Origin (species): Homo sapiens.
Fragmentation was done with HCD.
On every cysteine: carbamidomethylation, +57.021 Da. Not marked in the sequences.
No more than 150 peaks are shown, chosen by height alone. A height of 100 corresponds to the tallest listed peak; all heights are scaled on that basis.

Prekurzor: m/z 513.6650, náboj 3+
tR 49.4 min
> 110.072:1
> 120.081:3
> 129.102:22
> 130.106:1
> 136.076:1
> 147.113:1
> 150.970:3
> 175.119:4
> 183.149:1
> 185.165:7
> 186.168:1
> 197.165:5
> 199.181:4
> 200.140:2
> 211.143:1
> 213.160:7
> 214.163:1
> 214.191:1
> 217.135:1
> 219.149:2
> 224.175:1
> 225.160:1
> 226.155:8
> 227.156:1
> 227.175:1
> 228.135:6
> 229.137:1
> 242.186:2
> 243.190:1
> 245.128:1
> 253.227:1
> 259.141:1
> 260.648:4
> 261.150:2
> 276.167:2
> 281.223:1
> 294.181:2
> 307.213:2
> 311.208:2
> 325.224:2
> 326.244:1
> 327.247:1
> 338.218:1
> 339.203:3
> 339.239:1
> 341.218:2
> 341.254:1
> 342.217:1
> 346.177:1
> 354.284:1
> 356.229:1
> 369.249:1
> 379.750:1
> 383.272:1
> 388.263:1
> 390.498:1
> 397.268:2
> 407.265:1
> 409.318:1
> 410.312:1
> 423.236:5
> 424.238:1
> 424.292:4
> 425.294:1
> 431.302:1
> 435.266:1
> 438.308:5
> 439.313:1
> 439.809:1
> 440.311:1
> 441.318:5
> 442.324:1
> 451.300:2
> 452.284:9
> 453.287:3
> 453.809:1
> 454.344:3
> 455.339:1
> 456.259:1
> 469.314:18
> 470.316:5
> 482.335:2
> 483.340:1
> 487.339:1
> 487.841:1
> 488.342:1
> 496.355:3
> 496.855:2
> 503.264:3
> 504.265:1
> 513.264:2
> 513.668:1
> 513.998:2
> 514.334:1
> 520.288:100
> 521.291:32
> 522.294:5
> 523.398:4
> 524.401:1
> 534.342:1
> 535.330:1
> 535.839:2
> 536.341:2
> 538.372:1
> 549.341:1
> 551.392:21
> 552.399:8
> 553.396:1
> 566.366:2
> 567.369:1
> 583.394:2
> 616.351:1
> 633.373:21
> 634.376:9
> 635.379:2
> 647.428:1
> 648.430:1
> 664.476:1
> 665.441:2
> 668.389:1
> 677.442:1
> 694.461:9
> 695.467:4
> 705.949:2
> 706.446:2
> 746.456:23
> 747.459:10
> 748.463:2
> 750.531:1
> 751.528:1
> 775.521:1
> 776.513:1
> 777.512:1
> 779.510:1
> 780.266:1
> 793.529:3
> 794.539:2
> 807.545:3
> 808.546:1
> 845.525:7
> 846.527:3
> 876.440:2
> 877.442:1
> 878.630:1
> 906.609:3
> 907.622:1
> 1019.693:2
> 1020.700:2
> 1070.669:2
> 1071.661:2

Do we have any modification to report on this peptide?
The answer is no.

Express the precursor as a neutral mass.
The m/z less the proton mass (1.00728), all multiplied by 3, is 1537.973 Da.

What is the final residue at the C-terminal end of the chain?
The residue is arginine (R).

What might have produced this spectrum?
KLNIPKVLLPFTR
Estimated confidence: near certain, 99%

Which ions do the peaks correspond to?
Imm-F 120.081, y1 175.119, internal IP-28 183.149, internal VL-28 185.165, internal VL-28+i 186.168, internal LL-28 199.181, internal LN-28 200.140, internal IP 211.143, internal VL 213.160, internal VL+i 214.163, a2 214.191, internal PF-28 217.135, b2-18 224.175, b2-17 225.160, b4-18^2 226.155, internal LL 227.175, internal LN 228.135, internal LN+i 229.137, b2 242.186, b2+i 243.190, internal PF 245.128, y2-17 259.141, y4^2 260.648, y4^2+i 261.150, y2 276.167, internal PKV 325.224, internal VLL 326.244, internal VLL+i 327.247, b3-18 338.218, b3-17 339.203, internal IPK 339.239, internal LNI 341.218, internal KVL 341.254, internal PFT 346.177, b3 356.229, b7-18^2 388.263, b7^2 397.268, y3 423.236, y3+i 424.238, internal IPKV 438.308, internal IPKV+i 439.313, a4 441.318, a4+i 442.324, b4-18 451.300, b4-17 452.284, b4-17+i 453.287, b8^2 453.809, b4 469.314, b4+i 470.316, y4-17 503.264, y4-17+i 504.265, precursor^3 513.668, y4 520.288, y4+i 521.291, y4+2i 522.294, y9^2 535.839, y9^2+i 536.341, a5 538.372, b5-17 549.341, internal PKVLL 551.392, internal PKVLL+i 552.399, b5 566.366, b5+i 567.369, y5-17 616.351, y5 633.373, y5+i 634.376, y5+2i 635.379, b6 694.461, b6+i 695.467, y12^2 705.949, y12^2+i 706.446, y6 746.456, y6+i 747.459, y6+2i 748.463, b7-18 775.521, b7 793.529, b7+i 794.539, y7 845.525, y7+i 846.527, b8 906.609, b9 1019.693, b9+i 1020.700, y9 1070.669

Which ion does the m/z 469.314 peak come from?
The signal at m/z 469.314 corresponds to b4, namely the first 4 residues (KLNI), charge 1+.

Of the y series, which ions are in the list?
y1, y2, y3, y4, y5, y6, y7, y9 and y12.

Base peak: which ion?
The identity of the m/z 520.288 peak is y4: the last 4 residues (PFTR), charge 1+.